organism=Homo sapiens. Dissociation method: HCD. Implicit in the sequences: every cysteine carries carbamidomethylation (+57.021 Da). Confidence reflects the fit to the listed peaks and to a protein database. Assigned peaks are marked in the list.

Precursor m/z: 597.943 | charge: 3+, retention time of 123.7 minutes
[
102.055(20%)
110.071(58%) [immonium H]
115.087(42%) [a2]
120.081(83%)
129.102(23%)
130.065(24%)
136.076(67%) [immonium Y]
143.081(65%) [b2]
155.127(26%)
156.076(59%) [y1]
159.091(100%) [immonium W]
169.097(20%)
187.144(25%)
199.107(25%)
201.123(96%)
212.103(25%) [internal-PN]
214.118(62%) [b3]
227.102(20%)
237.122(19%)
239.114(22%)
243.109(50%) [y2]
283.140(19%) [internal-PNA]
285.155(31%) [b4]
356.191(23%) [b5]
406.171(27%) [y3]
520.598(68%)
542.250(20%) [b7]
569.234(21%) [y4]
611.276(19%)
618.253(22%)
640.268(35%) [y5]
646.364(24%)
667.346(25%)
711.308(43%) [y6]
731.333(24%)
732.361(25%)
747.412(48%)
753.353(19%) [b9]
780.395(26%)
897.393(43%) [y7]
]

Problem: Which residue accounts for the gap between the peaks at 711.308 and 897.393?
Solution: The two peaks differ by 186.085; this matches tryptophan (W), residue mass 186.079.

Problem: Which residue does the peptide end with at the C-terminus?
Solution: H, histidine.

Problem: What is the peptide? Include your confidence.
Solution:
1. AAAAAADPNAAWAAYYSH: almost certain

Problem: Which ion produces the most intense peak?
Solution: m/z 159.091 = immonium W; the immonium ion of tryptophan.